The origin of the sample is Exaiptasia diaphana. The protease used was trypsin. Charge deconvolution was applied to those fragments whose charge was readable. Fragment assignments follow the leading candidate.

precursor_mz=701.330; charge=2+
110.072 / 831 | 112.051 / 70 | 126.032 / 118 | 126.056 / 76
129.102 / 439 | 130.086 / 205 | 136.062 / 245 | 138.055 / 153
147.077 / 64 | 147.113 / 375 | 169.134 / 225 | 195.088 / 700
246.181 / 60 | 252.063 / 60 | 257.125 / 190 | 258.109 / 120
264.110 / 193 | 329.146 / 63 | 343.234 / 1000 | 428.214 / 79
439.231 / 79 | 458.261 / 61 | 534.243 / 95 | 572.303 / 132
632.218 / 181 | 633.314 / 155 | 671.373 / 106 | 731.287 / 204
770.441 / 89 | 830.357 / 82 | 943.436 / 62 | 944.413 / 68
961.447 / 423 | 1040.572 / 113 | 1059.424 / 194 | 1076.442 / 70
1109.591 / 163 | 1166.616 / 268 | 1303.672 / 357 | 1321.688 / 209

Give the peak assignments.
y1+ (147.113), y2+ (246.181), y3+ (343.234), y4+ (458.261), y5+ (572.303), y6+ (671.373), y7+ (770.441), y11+ (1040.572), b2+ (195.088), b7+ (632.218), b8+ (731.287), b9+ (830.357), b11+ (1059.424), y1-H2O+ (129.102), y1-NH3+ (130.086), y12-H3PO4+ (1109.591), y13-H3PO4+ (1166.616), b3-H3PO4+ (264.110), b7-H3PO4+ (534.243), b8-H3PO4+ (633.314), b11-H3PO4+ (961.447), VND internal (329.146), VVND internal (428.214), Imm-H (110.072)

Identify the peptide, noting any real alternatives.
HGS[Phospho]GGGVVVNDPVK
Conf.: 0.99
Alternative assignments: none in contention

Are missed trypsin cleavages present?
No.

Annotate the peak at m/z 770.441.
Ion y7+ is the peak at m/z 770.441: the last 7 residues (VVNDPVK), charge 1+.

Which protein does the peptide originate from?
SAFB-like transcription modulator (A0A913X0D3), residues 1093 to 1106.

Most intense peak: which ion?
The peak at m/z 343.234 belongs to y3+, i.e. the last 3 residues (PVK), charge 1+.